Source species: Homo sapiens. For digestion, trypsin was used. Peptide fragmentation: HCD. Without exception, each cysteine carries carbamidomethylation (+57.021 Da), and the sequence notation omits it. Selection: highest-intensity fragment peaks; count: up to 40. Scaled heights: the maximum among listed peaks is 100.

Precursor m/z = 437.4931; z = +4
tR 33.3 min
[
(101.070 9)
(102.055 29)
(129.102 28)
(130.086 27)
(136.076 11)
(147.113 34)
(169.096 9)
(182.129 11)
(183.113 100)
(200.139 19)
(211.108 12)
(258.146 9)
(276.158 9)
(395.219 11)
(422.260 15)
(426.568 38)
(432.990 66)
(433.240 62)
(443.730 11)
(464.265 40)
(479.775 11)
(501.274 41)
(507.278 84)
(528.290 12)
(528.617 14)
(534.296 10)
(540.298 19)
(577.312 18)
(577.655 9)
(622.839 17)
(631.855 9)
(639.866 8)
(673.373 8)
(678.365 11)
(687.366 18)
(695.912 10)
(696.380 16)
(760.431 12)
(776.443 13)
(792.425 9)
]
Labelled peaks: 147.113 y1 | 276.158 y2 | 422.260 y7 2+ | 479.775 y8 2+ | 426.568 y10 3+ | 464.265 y11 3+ | 507.278 y12 3+ | 540.298 y13 3+ | 395.219 b6 2+ | 534.296 b13 3+ | 129.102 y1-H2O | 130.086 y1-NH3 | 258.146 y2-H2O | 211.108 b2-NH3 | 443.730 b7-H2O 2+ | 792.425 b13-NH3 2+ | 101.070 a1 | 200.139 a2 | 432.990 precursor-H2O 4+ | 433.240 precursor-NH3 4+ | 102.055 immonium E | 136.076 immonium Y
Peptide: QVELYRN[Deamidated]GQRLLEK, fairly high; or Q[Deamidated]VELYRNGQRLLEK, very low
Molecular formula: C76H127N23O24
Precursor error: +0.5 ppm
Matched intensity: 63%
Backbone bonds with an ion: 8 of 13
Protein: Cytoplasmic dynein 1 heavy chain 1 (DYNC1H1, Q14204)
Protein positions: 1186-1199